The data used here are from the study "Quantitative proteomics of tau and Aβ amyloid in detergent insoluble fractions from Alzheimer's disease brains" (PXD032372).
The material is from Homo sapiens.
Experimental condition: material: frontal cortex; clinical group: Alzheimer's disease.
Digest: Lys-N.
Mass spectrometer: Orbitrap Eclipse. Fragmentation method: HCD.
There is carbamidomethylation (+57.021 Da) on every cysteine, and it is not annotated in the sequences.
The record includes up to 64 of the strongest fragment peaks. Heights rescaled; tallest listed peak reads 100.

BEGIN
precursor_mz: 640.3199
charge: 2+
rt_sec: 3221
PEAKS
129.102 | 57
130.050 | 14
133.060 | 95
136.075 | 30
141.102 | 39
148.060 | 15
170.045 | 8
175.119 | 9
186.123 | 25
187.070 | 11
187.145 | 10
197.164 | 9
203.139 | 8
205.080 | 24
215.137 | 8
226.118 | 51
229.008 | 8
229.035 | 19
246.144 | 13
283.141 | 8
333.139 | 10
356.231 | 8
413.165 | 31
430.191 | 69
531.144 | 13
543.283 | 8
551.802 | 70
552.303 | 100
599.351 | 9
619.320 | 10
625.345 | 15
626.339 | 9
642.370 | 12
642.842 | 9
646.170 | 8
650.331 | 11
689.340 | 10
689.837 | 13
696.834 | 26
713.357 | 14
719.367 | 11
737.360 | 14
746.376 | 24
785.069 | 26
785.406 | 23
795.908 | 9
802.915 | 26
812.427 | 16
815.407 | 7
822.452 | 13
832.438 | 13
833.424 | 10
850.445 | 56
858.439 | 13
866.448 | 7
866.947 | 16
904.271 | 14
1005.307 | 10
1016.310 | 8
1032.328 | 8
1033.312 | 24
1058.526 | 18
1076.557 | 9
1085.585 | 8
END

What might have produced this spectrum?
KQVYMSLPQGE, almost certain

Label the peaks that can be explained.
mz,ion
130.050,y(1)-H2O
136.075,immonium Y
148.060,y(1)
187.070,y(2)-H2O
205.080,y(2)
283.141,PQG internal
333.139,y(3)
356.231,b(3)
413.165,y(4)-NH3
430.191,y(4)
543.283,y(5)
650.331,b(5)
737.360,b(6)
822.452,a(7)
832.438,b(7)-H2O
833.424,b(7)-NH3
850.445,b(7)
1058.526,b(9)-NH3